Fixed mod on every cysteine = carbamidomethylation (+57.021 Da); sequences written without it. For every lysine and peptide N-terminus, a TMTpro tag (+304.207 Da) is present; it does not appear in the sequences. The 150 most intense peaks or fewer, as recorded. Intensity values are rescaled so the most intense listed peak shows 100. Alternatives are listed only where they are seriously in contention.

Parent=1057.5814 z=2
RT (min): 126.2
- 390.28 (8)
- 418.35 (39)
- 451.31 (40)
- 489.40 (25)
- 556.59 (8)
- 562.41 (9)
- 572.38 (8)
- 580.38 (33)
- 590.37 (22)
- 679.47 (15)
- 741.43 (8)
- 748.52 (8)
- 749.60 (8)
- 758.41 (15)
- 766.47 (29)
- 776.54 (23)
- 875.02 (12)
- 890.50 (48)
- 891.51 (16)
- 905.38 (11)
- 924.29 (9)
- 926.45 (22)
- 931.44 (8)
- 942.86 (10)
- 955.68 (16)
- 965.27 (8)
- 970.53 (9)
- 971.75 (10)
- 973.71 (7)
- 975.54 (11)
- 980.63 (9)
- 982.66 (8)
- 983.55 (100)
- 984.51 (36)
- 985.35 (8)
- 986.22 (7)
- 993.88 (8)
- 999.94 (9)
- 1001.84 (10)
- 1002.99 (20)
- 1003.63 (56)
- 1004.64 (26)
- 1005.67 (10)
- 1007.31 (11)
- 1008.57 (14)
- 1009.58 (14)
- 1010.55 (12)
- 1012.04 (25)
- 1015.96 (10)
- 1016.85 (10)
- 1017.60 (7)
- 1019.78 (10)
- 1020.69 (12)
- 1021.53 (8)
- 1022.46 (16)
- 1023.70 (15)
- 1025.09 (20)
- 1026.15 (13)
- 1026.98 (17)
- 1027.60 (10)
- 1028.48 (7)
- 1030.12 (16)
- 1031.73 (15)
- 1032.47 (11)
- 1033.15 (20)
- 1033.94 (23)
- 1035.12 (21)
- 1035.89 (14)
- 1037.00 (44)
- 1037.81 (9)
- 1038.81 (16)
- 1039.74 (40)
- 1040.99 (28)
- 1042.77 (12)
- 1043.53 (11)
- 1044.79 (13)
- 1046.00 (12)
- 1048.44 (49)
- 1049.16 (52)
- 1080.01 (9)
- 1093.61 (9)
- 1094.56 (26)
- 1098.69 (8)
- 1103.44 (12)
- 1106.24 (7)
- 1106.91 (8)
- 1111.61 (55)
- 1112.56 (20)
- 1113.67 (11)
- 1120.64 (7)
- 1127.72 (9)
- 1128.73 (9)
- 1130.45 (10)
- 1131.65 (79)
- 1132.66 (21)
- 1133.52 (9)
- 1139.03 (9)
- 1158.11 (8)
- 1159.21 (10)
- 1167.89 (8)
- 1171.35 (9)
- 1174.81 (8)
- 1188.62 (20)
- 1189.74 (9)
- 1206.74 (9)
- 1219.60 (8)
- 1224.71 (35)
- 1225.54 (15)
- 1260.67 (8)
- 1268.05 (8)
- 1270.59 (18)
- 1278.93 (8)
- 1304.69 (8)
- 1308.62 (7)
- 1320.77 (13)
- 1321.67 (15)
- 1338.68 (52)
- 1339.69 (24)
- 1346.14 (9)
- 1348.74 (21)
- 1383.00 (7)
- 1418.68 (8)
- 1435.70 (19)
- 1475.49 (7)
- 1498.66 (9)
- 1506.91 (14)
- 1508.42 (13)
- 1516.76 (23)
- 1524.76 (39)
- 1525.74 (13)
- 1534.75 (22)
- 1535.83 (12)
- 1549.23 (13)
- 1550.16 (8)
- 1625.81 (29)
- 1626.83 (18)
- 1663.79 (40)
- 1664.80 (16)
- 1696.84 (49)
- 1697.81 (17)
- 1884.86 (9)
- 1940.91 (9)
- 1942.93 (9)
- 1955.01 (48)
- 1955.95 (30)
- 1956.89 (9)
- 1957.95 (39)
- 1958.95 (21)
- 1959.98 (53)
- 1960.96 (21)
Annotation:
- 451.31: y1 +K
- 580.38: y2 +E
- 679.47: y3 +V
- 766.47: y4 +S
- 926.45: y5 +C
- 983.55: y6 +G
- 1111.61: y7 +Q
- 1224.71: y8 +L
- 1338.68: y9 +N
- 1524.76: y10 +W
- 1625.81: y11 +T
- 1696.84: y12 +A
- 418.35: b1 +L
- 489.40: b2 +A
- 590.37: b3 +T
- 776.54: b4 +W
- 890.50: b5 +N
- 1003.63: b6 +L
- 1131.65: b7 +Q
- 1188.62: b8 +G
- 1348.74: b9 +C
- 1435.70: b10 +S
- 1534.75: b11 +V
- 1663.79: b12 +E
- 1093.61: y7-H2O
- 1094.56: y7-NH3
- 1321.67: y9-NH3
- 572.38: b3-H2O
- 758.41: b4-H2O
- 1418.68: b10-NH3
- 1516.76: b11-H2O
- 390.28: a1
- 562.41: a3
- 1048.44: p-H2O++
- 891.51: b5 isotope
- 984.51: y6 isotope
- 1004.64: b6 isotope
- 1112.56: y7 isotope
- 1132.66: b7 isotope
- 1189.74: b8 isotope
- 1225.54: y8 isotope
- 1339.69: y9 isotope
- 1525.74: y10 isotope
- 1535.83: b11 isotope
- 1626.83: y11 isotope
- 1664.80: b12 isotope
- 1697.81: y12 isotope
Top hit: LATWNLQGCSVEK
Confidence in the match: 99%
Close rivals: none found
Mods: only the fixed ones; Monoisotopic mass: 2113.1487 Da; Error: -0.2 ppm; Matched intensity: 49%; Cleavages seen: 12 of 12; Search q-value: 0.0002; Species: Homo sapiens

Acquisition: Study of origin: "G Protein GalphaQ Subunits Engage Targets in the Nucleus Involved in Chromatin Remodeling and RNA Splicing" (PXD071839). The sample was obtained from Homo sapiens. Sample details: strain: HEK293A; material: cells; extract: streptavidin pulldown of biotinylated proteins; multiplexed conditions: Galphaq(Q209L)-TurboID, Galphaq(wild type)-TurboID, TurboID-CaaX control. The proteins underwent trypsin digestion. Data were collected with CID fragmentation on Orbitrap Fusion. Fragments were measured at unit resolution, so match them within 0.5 m/z.